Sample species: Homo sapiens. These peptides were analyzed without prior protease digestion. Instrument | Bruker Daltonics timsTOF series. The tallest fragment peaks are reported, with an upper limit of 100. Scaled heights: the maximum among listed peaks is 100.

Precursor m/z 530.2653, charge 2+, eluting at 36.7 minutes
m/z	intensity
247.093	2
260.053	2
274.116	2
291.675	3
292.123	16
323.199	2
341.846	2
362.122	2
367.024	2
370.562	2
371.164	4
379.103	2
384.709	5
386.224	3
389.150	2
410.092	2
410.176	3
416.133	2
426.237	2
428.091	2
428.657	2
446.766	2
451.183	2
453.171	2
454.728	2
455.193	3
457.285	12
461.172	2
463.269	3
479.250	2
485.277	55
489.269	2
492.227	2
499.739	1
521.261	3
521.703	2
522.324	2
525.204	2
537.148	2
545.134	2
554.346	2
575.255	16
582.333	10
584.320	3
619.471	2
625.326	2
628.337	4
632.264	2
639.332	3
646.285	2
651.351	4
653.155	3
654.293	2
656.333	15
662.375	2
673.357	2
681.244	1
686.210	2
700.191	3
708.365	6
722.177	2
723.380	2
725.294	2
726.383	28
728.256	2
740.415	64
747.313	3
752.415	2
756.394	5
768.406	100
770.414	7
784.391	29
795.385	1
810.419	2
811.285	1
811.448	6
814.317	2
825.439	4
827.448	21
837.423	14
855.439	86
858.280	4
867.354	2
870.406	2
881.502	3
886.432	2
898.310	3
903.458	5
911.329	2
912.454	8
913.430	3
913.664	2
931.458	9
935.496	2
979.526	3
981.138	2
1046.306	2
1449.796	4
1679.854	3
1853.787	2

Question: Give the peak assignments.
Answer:
- y2, 292.123
- y4, 575.255
- y5, 646.285
- b5, 485.277
- b6, 582.333
- b6++, 291.675
- b7, 768.406
- b7++, 384.709
- b8, 855.439
- y2-H2O, 274.116
- b8-H2O, 837.423
- a5, 457.285
- a7, 740.415
- a8, 827.448
- p-H2O++, 521.261
- int. PWS, 371.164

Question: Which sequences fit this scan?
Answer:
- RVASAPWSW: secure

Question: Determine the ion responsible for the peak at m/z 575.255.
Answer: That peak, m/z 575.255, is y4: the last 4 residues (PWSW), charge 1+.

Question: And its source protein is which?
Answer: Antigen peptide transporter 2 (TAP2, Q03519), residues 93 to 101.

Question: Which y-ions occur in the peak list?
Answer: y2, y4 and y5.